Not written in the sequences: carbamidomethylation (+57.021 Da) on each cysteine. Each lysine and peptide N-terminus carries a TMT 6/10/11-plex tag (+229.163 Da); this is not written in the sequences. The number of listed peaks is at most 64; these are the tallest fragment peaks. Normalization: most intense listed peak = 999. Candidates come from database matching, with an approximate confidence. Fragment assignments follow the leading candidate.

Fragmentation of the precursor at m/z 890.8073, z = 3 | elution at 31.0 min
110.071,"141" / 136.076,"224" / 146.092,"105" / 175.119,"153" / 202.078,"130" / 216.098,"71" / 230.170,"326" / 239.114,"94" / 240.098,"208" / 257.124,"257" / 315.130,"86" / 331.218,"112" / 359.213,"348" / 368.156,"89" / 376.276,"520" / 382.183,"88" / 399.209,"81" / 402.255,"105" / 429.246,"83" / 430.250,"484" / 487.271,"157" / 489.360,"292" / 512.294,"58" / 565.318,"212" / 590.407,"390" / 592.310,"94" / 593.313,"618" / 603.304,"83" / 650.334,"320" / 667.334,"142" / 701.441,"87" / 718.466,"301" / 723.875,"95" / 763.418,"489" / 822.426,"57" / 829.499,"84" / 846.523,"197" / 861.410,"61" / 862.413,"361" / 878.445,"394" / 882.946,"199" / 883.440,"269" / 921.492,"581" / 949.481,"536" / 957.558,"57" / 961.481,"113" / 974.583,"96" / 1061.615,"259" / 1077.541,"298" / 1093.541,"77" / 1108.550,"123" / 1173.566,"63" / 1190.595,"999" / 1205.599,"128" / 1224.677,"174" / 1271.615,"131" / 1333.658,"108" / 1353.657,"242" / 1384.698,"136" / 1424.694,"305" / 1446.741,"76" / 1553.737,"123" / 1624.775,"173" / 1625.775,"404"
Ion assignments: y1 +K = 376.28 | y2 +L = 489.36 | y3 +T = 590.41 | y4 +Q = 718.47 | y5 +Q = 846.52 | y6 +Q = 974.58 | y7 +S = 1061.62 | y8 +Y = 1224.68 | b2 +QE = 487.27 | b3 +Y = 650.33 | b4 +L = 763.42 | b5 +N(+0.98) = 878.45 | b6 +A = 949.48 | b7 +Q = 1077.54 | b8 +Q = 1205.60 | b9 +Q = 1333.66 | b10 +L = 1446.74 | y4-NH3 = 701.44 | y5-NH3 = 829.50 | y6-NH3 = 957.56 | a6 = 921.49 | int N(+0.98)AQ = 315.13 | imm Y = 136.08 | tag ion = 230.17
Suggested sequence: QEYLN(+0.98)AQQQLYSQQQTLK (99%)
PTMs: deamidation on N5; Molecular formula: C112[13C]8H190N28[15N]2O38; Precursor error: -2.5 ppm; Explained intensity: 45%; Protein match: Efflux RND transporter periplasmic adaptor subunit (EU348_05145, A0A411DJS4); Residues: 151-168; Neutral mass: 2669.400 Da; Stretches of unproven order: Q1-E2

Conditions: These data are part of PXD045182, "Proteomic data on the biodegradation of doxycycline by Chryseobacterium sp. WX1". Sample from Chryseobacterium sp. P567. Sample conditions: strain: WX1; material: cells; time: 24 h; medium: doxycycline degradation medium. Peptides were generated by digestion with trypsin. Fragment spectra were generated by HCD and measured on Orbitrap Exploris 480.